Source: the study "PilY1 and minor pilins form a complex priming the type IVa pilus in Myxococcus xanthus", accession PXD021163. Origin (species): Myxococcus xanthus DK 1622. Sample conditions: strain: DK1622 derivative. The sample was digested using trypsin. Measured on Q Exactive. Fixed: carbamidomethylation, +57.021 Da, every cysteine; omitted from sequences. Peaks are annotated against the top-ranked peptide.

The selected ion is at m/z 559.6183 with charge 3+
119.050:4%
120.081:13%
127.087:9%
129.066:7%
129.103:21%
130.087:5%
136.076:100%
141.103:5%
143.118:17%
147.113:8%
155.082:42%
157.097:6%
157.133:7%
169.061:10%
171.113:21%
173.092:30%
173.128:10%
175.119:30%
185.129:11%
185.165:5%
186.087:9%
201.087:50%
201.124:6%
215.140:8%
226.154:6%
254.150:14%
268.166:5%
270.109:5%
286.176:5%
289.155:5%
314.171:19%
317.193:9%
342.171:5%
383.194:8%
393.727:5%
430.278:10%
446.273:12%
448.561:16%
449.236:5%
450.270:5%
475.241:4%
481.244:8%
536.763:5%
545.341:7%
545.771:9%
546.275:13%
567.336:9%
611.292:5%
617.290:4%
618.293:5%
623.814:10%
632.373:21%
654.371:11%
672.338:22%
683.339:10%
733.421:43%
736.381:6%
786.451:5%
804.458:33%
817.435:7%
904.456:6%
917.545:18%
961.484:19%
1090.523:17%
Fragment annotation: immonium Y 136.076, a2 143.118, b2 171.113, y1 175.119, internal PGV 254.150, y3 317.193, internal PGVE 383.194, y4 430.278, y13+++ 448.561, y9++ 481.244, y10-H2O++ 536.763, y10++ 545.771, y5 567.336, y12++ 623.814, y6 654.371, y13++ 672.338, y7 817.435, y8 904.456, y9 961.484, y10 1090.523
Ranked matches:
1. VAYPGVEGSYSHLAAR (99%)
Molecular formula: C75H113N21O23
Precursor mass error: +0.7 ppm
Matched intensity: 40%
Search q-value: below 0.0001
Taxon: Myxococcus xanthus
Precursor neutral mass: 1675.833 Da
Order not fixed by the main ion series: V1-A2, G5-V6